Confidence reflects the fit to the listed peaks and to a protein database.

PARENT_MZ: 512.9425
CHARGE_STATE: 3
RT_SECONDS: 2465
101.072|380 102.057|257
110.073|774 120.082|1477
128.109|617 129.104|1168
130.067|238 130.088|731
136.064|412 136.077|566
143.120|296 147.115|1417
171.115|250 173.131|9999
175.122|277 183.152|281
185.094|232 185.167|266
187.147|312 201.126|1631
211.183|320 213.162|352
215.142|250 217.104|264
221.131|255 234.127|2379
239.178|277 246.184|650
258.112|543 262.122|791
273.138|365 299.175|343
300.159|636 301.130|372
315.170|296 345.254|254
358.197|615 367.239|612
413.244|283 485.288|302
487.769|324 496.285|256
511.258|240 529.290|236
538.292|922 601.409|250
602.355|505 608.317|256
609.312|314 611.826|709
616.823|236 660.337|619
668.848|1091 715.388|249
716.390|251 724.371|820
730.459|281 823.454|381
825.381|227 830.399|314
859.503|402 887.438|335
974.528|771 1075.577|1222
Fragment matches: 173.131 (y3^2) | 234.127 (int NF-CO) | 201.126 (b2) | 120.082 (immonium F) | 147.115 (y1) | 1075.577 (y9) | 129.104 (y1-H2O) | 668.848 (y11^2) | 538.292 (y9^2) | 262.122 (int NF) | 974.528 (y8) | 130.088 (y1-NH3) | 611.826 (y10^2) | 246.184 (y2) | 660.337 (y11-NH3^2) | 258.112 (int EQ) | 859.503 (y7) | 101.072 (immonium Q) | 487.769 (y8^2) | 315.170 (b3) | 730.459 (y6) | 102.057 (immonium E) | 345.254 (y3) | 716.390 (y12-H2O^2) | 601.409 (y5) | 529.290 (y9-H2O^2)
Leading candidate: SINFTDEEQKVVK
Probability correct: 99%
Also possible: nothing close
Chemical formula: C67H109N17O24
Calculated mass: 1535.7831 Da
Precursor mass error: +14.6 ppm
Matched intensity: 68%
Cleavages seen: 10 of 12
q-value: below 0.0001
Source protein: Ribosome-binding ATPase YchF (ychF, A0AB35FXW4)
Protein positions: 180-192
Protein's organism: Leuconostoc gelidum
Neutral mass: 1535.806 Da

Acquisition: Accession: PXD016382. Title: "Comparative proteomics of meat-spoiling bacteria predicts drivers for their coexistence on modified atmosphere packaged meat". Sample conditions: material: bacterial cells; medium: meat simulation medium; time: exponential growth phase. The proteins were cleaved with trypsin. For these measurements the instrument was Q Exactive HF-X and fragmentation was done by HCD.